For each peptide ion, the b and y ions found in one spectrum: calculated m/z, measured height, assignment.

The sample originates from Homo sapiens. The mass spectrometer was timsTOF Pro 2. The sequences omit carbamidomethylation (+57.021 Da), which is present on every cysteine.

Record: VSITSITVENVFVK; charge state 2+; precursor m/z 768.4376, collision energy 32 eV
(246.181, 43.8) "y2"
(393.250, 48.7) "y3"
(401.239, 59.1) "b4"
(488.271, 44.4) "b5"
(492.318, 38.6) "y4"
(601.356, 40.9) "b6"
(606.361, 44.1) "y5"
(702.403, 31.4) "b7"
(735.404, 26.2) "y6"
(801.472, 38.0) "b8"
(834.472, 60.8) "y7"
(930.514, 53.3) "b9"
(935.520, 100.0) "y8"
(1048.604, 40.4) "y9"
(1135.636, 20.2) "y10"
(1143.626, 17.9) "b11"
(1236.683, 54.2) "y11"
(1290.694, 20.2) "b12"
(1349.767, 16.4) "y12"
(1389.762, 19.6) "b13"
(1436.800, 12.4) "y13"

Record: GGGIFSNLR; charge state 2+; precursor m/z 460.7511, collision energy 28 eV
(402.246, 85.5) "y3"
(489.278, 82.1) "y4"
(636.346, 100.0) "y5"
(749.430, 33.0) "y6"
(806.452, 21.8) "y7"
(863.473, 39.7) "y8"

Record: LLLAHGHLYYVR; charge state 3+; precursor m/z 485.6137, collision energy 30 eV
(175.119, 100.0) "y1"
(425.732, 27.7) "y6 2+"
(437.251, 63.4) "y3"
(522.772, 59.4) "y8 2+"
(558.291, 68.3) "y9 2+"
(600.314, 69.8) "y4"
(614.833, 32.2) "y10 2+"
(713.398, 79.7) "y5"
(850.457, 56.0) "y6"
(907.478, 40.6) "y7"
(1044.537, 37.6) "y8"

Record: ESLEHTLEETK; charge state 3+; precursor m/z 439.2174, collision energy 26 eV
(248.160, 74.5) "y2"
(349.161, 28.3) "b6 2+"
(377.203, 10.1) "y3"
(429.222, 64.4) "y7 2+"
(493.743, 100.0) "y8 2+"
(506.246, 19.4) "y4"
(550.285, 49.8) "y9 2+"
(593.801, 33.2) "y10 2+"
(619.330, 19.0) "y5"
(720.377, 78.1) "y6"
(810.399, 24.7) "b7"
(857.436, 31.6) "y7"
(939.442, 19.0) "b8"
(986.479, 15.8) "y8"

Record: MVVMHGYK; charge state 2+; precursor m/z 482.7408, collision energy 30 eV
(330.185, 72.3) "b3"
(367.198, 41.6) "y3"
(504.257, 100.0) "y4"
(635.297, 28.9) "y5"
(734.365, 84.3) "y6"
(833.434, 59.0) "y7"

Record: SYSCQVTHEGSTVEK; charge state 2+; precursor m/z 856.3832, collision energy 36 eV
(251.103, 33.0) "b2"
(375.224, 32.0) "y3"
(476.271, 43.4) "y4"
(563.304, 47.1) "y5"
(620.325, 40.4) "y6"
(725.292, 38.0) "b6"
(749.368, 33.7) "y7"
(886.427, 41.1) "y8"
(987.474, 100.0) "y9"
(1086.543, 18.9) "y10"
(1092.442, 24.6) "b9"
(1149.463, 29.3) "b10"
(1436.611, 34.7) "b13"

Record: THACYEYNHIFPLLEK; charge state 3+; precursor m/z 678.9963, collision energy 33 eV
(276.155, 52.4) "y2"
(310.151, 86.8) "b3"
(389.239, 25.9) "y3"
(463.179, 68.1) "b7 2+"
(470.182, 60.3) "b4"
(498.797, 87.4) "y8 2+"
(588.730, 59.0) "b9 2+"
(599.376, 81.3) "y5"
(633.245, 49.4) "b5"
(645.272, 100.0) "b10 2+"
(718.806, 62.1) "b11 2+"
(746.445, 33.1) "y6"
(762.288, 45.8) "b6"
(783.404, 49.4) "y12 2+"
(823.875, 62.1) "b13 2+"
(859.529, 52.4) "y7"
(863.419, 58.4) "y13 2+"
(898.937, 52.4) "y14 2+"
(925.351, 44.0) "b7"
(1039.394, 39.2) "b8"
(1176.453, 30.1) "b9"
(1289.537, 22.3) "b10"

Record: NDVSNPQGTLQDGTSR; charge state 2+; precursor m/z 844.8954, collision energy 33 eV
(230.077, 76.9) "b2"
(329.146, 100.0) "b3"
(416.178, 80.6) "b4"
(420.220, 54.4) "y4"
(530.221, 48.8) "b5"
(535.247, 80.6) "y5"
(627.273, 26.9) "b6"
(663.306, 70.0) "y6"
(755.332, 98.7) "b7"
(776.390, 69.4) "y7"
(812.353, 76.3) "b8"
(877.437, 56.9) "y8"
(934.459, 60.6) "y9"
(1062.517, 33.1) "y10"
(1159.570, 34.4) "y11"
(1269.571, 62.5) "b12"
(1273.613, 49.4) "y12"
(1326.592, 36.3) "b13"
(1360.645, 73.7) "y13"

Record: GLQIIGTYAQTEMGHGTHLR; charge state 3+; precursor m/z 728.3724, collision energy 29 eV
(299.171, 70.1) "b3"
(412.255, 56.0) "b4"
(525.340, 87.0) "b5"
(526.310, 43.3) "y4"
(582.361, 33.1) "b6"
(583.331, 30.6) "y5"
(633.804, 71.8) "y11 2+"
(669.323, 38.0) "y12 2+"
(750.854, 60.9) "y13 2+"
(777.411, 45.8) "y7"
(801.378, 36.3) "y14 2+"
(829.889, 87.0) "y15 2+"
(846.472, 51.8) "b8"
(886.431, 57.0) "y16 2+"
(942.973, 100.0) "y17 2+"
(1007.002, 26.0) "y18 2+"
(1138.542, 13.4) "y10"
(1406.698, 31.3) "b13"

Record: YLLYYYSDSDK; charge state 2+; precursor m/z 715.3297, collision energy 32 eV
(277.155, 100.0) "b2"
(390.239, 37.0) "b3"
(551.231, 82.0) "y5"
(714.294, 65.0) "y6"
(716.365, 21.5) "b5"
(877.357, 75.0) "y7"
(1040.421, 66.0) "y8"
(1153.505, 65.5) "y9"
(1266.589, 32.0) "y10"

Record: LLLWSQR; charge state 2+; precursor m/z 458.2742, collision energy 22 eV
(227.175, 25.4) "b2"
(303.178, 17.0) "y2"
(340.259, 22.0) "b3"
(390.210, 19.8) "y3"
(526.339, 17.3) "b4"
(576.289, 45.7) "y4"
(689.373, 100.0) "y5"
(802.457, 19.3) "y6"